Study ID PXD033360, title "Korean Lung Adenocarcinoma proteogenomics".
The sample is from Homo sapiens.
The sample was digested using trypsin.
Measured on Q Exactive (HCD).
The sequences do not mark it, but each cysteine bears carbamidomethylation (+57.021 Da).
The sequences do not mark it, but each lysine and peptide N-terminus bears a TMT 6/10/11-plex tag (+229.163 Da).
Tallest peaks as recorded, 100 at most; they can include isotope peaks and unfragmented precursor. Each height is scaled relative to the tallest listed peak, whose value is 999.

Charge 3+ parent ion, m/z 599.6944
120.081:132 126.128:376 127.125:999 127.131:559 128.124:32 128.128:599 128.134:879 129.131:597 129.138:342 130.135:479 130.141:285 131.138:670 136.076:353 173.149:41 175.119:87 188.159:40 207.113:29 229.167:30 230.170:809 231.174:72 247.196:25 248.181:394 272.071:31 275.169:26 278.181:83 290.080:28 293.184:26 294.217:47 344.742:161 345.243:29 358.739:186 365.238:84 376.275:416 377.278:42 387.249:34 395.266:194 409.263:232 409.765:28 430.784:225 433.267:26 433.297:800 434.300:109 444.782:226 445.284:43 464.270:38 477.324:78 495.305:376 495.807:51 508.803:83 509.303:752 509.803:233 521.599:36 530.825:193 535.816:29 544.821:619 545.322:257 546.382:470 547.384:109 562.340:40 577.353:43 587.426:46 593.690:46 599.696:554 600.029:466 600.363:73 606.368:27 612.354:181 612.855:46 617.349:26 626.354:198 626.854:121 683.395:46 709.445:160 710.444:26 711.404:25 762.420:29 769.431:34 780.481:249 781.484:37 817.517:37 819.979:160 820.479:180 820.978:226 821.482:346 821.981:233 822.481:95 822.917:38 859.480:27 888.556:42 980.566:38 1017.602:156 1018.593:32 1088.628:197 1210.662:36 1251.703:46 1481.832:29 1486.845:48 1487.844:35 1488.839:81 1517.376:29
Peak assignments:
mz,ion
376.275,y1 +K
433.297,y2 +G
546.382,y3 +L
709.445,y4 +Y
780.481,y5 +A
980.566,y7 +AE
1210.662,y9 +ET
587.426,b1 +K
294.217,b1^2
358.739,b2^2 +E
817.517,b3 +T
409.263,b3^2
888.556,b4 +A
444.782,b4^2
1017.602,b5 +E
509.303,b5^2
1088.628,b6 +A
544.821,b6^2
1251.703,b7 +Y
626.354,b7^2
711.404,b9^2 +LG
535.816,b6-H2O^2
617.349,b7-H2O^2
593.690,precursor-H2O^3
599.696,precursor^3
136.076,Imm-Y
230.170,whole tag
126.128,tag reporter
127.125,tag reporter
127.131,tag reporter
128.124,tag reporter
128.128,tag reporter
128.134,tag reporter
129.131,tag reporter
129.138,tag reporter
130.135,tag reporter
130.141,tag reporter
131.138,tag reporter
231.174,whole tag isotope
377.278,y1 isotope
409.765,b3^2 isotope
434.300,y2 isotope
445.284,b4^2 isotope
509.803,b5^2 isotope
545.322,b6^2 isotope
547.384,y3 isotope
600.029,precursor^3 isotope
600.363,precursor^3 2nd isotope
626.854,b7^2 isotope
710.444,y4 isotope
781.484,y5 isotope
Putative peptide: KETAEAYLGK
Confidence: almost certain
Could also be: none
PTMs: only the fixed ones | Molecular formula: C73[13C]12H140N15[15N]3O23 | Bonds covered: 9 of 9 | Source protein: Endoplasmic reticulum chaperone BiP (HSPA5, P11021) | Residues: 154-163 | Protein's organism: Homo sapiens | Specificity: one end was not made by the enzyme | Order not shown by the fragments: none